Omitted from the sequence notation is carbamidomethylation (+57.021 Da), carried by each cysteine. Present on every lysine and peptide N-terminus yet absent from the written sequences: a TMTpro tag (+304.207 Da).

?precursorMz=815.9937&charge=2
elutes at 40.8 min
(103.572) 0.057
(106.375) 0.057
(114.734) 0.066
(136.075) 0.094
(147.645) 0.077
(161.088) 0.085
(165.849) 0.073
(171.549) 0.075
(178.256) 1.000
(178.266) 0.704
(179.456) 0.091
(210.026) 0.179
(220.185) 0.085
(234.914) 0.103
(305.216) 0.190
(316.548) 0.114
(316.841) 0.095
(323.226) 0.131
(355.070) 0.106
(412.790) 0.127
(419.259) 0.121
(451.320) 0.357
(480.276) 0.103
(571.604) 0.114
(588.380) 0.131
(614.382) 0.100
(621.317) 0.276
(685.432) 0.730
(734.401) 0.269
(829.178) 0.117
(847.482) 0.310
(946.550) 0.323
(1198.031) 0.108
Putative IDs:
  NSDIIVPHK, 99%
Monoisotopic mass: 1629.9699 Da | Matched intensity: 41% | Bonds covered: 7 of 8 | Protein: Titin (Ttn, A2ASS6) | Location: 1598-1606 | Species: Mus musculus | Neutral mass: 1629.973 Da | Order not fixed by the main ion series: S2-D3
Fragment ions: y3 (685.432); y1 (451.320); b6 (946.550); b5 (847.482); b3 (621.317); b4 (734.401); cleaved tag (305.216); y2 (588.380); b1 (419.259)

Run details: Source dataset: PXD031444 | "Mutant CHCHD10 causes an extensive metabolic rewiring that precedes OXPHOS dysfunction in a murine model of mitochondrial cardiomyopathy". Species of origin: Mus musculus. Sample details: material: heart. Protease used: trypsin. Instrument: Orbitrap Fusion Lumos (fragmentation by HCD).